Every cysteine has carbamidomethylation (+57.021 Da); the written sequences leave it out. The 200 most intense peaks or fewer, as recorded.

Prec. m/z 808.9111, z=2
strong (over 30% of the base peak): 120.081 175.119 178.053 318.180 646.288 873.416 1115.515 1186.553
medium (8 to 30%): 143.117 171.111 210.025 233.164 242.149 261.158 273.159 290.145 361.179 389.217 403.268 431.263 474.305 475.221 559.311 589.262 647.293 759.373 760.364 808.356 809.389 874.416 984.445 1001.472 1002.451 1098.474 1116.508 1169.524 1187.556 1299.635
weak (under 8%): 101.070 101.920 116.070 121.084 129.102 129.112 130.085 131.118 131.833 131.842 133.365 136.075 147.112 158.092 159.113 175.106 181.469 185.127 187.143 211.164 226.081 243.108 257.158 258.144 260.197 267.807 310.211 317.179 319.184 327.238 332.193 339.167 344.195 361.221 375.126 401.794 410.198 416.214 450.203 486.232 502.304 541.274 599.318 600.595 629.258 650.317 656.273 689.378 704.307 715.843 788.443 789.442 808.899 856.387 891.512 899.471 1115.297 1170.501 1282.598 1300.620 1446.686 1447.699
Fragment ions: 175.119 y1 +R | 290.145 y2 +D | 361.179 y3 +A | 475.221 y4 +N | 589.262 y5 +N | 646.288 y6 +G | 759.373 y7 +I | 873.416 y8 +N | 1001.472 y9 +Q | 1115.515 y10 +N | 1186.553 y11 +A | 1299.635 y12 +I | 650.317 y12^2 | 1446.686 y13 +F | 171.111 b2 +GL | 318.180 b3 +F | 431.263 b4 +I | 502.304 b5 +A | 158.092 y1-NH3 | 629.258 y6-NH3 | 856.387 y8-NH3 | 984.445 y9-NH3 | 1098.474 y10-NH3 | 1169.524 y11-NH3 | 1282.598 y12-NH3 | 599.318 b6-NH3 | 143.117 a2 | 403.268 a4 | 474.305 a5 | 185.127 IA internal | 233.164 LF-CO internal | 243.108 NQ internal | 261.158 LF internal | 332.193 FIA internal | 101.070 immonium Q | 120.081 immonium F | 129.112 immonium R | 121.084 immonium F 13C | 319.184 b3 13C | 647.293 y6 13C | 874.416 y8 13C | 1187.556 y11 13C | 1447.699 y13 13C
Sequence: GLFIANQNIGNNADR
Confidence in the match: near certain
Molecular formula: C68H109N23O23; Matched intensity: 73%; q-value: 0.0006; Source protein: Protein DD3-3 (DD3-3, Q58A42); Taxon: Dictyostelium discoideum; Precursor neutral mass: 1615.808 Da; Order not fixed by the main ion series: G1-L2

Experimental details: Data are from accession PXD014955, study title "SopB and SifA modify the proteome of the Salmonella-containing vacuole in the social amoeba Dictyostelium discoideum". Organisms in this study: Dictyostelium discoideum and Salmonella enterica subsp. enterica serovar Typhimurium str. 14028S. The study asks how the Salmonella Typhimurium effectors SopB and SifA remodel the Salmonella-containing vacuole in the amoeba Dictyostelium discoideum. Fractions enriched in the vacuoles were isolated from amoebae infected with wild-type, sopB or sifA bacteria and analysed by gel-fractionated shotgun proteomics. Conditions of this sample: fraction: gel slice 1. The proteins underwent trypsin digestion. Fragment spectra were generated by HCD and measured on Q Exactive.